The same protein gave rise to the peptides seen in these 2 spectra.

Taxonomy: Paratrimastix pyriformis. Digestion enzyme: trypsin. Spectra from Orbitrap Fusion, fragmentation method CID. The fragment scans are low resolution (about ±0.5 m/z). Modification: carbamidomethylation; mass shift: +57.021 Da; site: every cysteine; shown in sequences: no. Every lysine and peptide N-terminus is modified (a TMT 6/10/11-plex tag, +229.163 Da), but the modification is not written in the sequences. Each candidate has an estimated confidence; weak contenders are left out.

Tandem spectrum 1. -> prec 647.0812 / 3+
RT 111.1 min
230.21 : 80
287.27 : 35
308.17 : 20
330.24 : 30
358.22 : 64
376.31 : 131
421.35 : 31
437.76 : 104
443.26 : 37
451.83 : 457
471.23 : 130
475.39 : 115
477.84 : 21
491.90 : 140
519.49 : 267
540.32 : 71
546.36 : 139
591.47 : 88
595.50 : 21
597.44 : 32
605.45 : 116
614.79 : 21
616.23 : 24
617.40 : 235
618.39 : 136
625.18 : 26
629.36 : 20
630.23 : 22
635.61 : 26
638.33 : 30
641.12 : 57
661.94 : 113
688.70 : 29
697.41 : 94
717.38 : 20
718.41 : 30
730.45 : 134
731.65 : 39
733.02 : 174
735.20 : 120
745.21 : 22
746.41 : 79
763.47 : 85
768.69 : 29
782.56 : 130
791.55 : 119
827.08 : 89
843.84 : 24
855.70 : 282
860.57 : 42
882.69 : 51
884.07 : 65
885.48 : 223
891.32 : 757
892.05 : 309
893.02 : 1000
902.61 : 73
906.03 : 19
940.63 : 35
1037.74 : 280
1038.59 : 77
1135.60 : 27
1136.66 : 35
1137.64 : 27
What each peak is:
m/z 376.31: y1 +K
m/z 475.39: y2 +V
m/z 546.36: y3 +A
m/z 617.40: y4 +A
m/z 730.45: y5 +I
m/z 940.63: y7 +PL
m/z 1037.74: y8 +P
m/z 519.49: y8(2+)
m/z 597.44: y9(2+) +R
m/z 735.20: y11(2+) +FQ
m/z 791.55: y12(2+) +L
m/z 827.08: y13(2+) +A
m/z 287.27: b1 +G
m/z 471.23: b3 +AL
m/z 746.41: b5 +FQ
m/z 902.61: b6 +R
m/z 451.83: b6(2+)
m/z 605.45: b9(2+) +PPL
m/z 697.41: b11(2+) +IA
m/z 733.02: b12(2+) +A
m/z 782.56: b13(2+) +V
m/z 885.48: b6-NH3
m/z 330.24: a2
m/z 718.41: a5
m/z 731.65: y5 M+1
m/z 1038.59: y8 M+1
Best hit: GALFQRPPLIAAVK - 0.99

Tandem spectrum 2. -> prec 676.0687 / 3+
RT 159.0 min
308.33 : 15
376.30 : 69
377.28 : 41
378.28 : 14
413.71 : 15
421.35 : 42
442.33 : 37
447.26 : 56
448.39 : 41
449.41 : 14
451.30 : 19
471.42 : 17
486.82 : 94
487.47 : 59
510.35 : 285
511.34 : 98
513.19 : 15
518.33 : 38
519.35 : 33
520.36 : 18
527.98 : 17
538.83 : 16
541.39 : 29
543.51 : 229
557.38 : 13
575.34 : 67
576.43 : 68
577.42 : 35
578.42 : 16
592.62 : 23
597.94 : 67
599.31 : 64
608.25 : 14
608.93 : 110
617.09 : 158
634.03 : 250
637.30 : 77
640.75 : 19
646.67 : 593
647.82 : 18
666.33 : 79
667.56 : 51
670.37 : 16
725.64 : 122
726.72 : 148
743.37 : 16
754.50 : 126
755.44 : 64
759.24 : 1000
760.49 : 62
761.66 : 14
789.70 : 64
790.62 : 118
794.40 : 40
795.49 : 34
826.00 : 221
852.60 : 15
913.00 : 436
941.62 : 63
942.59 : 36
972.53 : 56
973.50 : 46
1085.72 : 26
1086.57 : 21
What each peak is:
m/z 510.35: y5
m/z 666.33: y6 +R
m/z 794.40: y7 +Q
m/z 941.62: y8 +F
m/z 972.53: b8
m/z 486.82: b8(2+)
m/z 1085.72: b9 +L
m/z 543.51: b9(2+)
m/z 617.09: b10(2+) +F
m/z 759.24: b12(2+) +QR
m/z 913.00: b15(2+) +PPL
m/z 725.64: b5-H2O
m/z 942.59: y8 M+1
m/z 1086.57: b9 M+1
Best hit: GLETLTGALFQRPPLIA - 0.99

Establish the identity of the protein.
Centromere/microtubule-binding protein cbf5 (PAPYR_3224, A0ABQ8UN45).

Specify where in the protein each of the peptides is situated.
GLETLTGALFQRPPLIA (150-166), GALFQRPPLIAAVK (156-169).

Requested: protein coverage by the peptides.
20 of 849 residues (2%).